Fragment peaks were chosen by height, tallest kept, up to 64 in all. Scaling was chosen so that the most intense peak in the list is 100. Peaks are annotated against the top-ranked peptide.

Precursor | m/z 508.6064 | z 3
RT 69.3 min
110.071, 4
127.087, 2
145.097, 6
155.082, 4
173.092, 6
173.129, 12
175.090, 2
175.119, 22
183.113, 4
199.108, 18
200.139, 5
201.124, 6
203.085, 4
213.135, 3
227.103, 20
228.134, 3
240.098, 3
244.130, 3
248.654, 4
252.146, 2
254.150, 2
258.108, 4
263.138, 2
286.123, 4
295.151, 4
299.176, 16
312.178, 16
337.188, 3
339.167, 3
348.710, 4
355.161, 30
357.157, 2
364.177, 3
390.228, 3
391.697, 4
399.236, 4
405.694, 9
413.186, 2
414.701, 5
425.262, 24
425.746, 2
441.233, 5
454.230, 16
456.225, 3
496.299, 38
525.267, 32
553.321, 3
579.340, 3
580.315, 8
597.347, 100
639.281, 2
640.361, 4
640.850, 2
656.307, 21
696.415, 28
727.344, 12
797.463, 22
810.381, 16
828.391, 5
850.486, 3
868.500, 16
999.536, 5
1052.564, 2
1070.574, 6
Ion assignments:
m/z 175.119: y1
m/z 312.178: y2
m/z 425.262: y3
m/z 213.135: y3++
m/z 496.299: y4
m/z 248.654: y4++
m/z 597.347: y5
m/z 299.176: y5++
m/z 696.415: y6
m/z 348.710: y6++
m/z 797.463: y7
m/z 399.236: y7++
m/z 868.500: y8
m/z 999.536: y9
m/z 1070.574: y10
m/z 227.103: b2
m/z 355.161: b3
m/z 454.230: b4
m/z 525.267: b5
m/z 656.307: b6
m/z 727.344: b7
m/z 828.391: b8
m/z 295.151: y2-NH3
m/z 579.340: y5-H2O
m/z 580.315: y5-NH3
m/z 390.228: y7-H2O++
m/z 850.486: y8-H2O
m/z 425.746: y8-H2O++
m/z 1052.564: y10-H2O
m/z 639.281: b6-NH3
m/z 810.381: b8-H2O
m/z 199.108: a2
m/z 145.097: int(AT-CO)
m/z 155.082: int(AT-H2O)
m/z 173.092: int(AT)
m/z 173.129: int(TV-CO)
m/z 175.090: int(AM-CO)
m/z 183.113: int(TV-H2O)
m/z 200.139: int(QV-CO)
m/z 201.124: int(TV)
m/z 203.085: int(AM)
m/z 228.134: int(QV)
m/z 240.098: int(EQ-H2O)
m/z 258.108: int(EQ)
m/z 110.071: immonium H
Rank 1: PEQVAMATVTALHR
Confidence: firm, 99%
Modified residues: none | Elemental formula: C65H110N20O20S | Precursor error: +3.1 ppm | Explained intensity: 90% | Backbone bonds with an ion: 12 of 13 | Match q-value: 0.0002 | Protein match: Fructose-bisphosphate aldolase B (ALDOB, Q3T0S5) | Position in protein: 246-259 | Protein's organism: Bos taurus | Termini: one end was not made by the enzyme

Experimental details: organism=Bos taurus. Sample details: strain: German Holstein; material: kidney cortex and medulla; medium: total mixed ration, 15% crude protein. The proteins underwent trypsin digestion. Data acquired on Q Exactive HF.